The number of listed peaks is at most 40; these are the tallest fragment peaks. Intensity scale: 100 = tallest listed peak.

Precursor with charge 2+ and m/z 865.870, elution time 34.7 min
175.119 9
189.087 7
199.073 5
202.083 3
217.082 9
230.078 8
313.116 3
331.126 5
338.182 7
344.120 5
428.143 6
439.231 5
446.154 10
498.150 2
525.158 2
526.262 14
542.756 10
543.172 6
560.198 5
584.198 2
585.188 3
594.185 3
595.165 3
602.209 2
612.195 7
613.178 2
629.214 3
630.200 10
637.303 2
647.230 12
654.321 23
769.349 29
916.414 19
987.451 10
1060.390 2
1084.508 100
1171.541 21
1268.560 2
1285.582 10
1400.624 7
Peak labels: 175.119 y1, 338.182 y2, 439.231 y3, 526.262 y4, 654.321 y5, 769.349 y6, 916.414 y7, 987.451 y8, 1084.508 y9, 542.756 y9++, 1171.541 y10, 1285.582 y11, 1400.624 y12, 217.082 b2, 331.126 b3, 446.154 b4, 560.198 b5, 647.230 b6, 1268.560 y11-NH3, 199.073 b2-H2O, 313.116 b3-H2O, 428.143 b4-H2O, 543.172 b5-NH3, 629.214 b6-H2O, 630.200 b6-NH3, 1060.390 b10-NH3, 189.087 a2, 202.083 internal NS, 230.078 internal ND, 344.120 internal NDN
Best hit: DTNDNSPAFDQSTYR (0.99)
Elemental formula: C71H103N21O30
Calculated mass: 1729.7180 Da
Explained intensity: 93%
Protein: Protocadherin alpha-C2 (PCDHAC2, Q9Y5I4)
Location: 249-263
Organism: Homo sapiens
Order taken from the database: D1-T2

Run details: The sample analysed here came from Homo sapiens. Fragmentation used: HCD.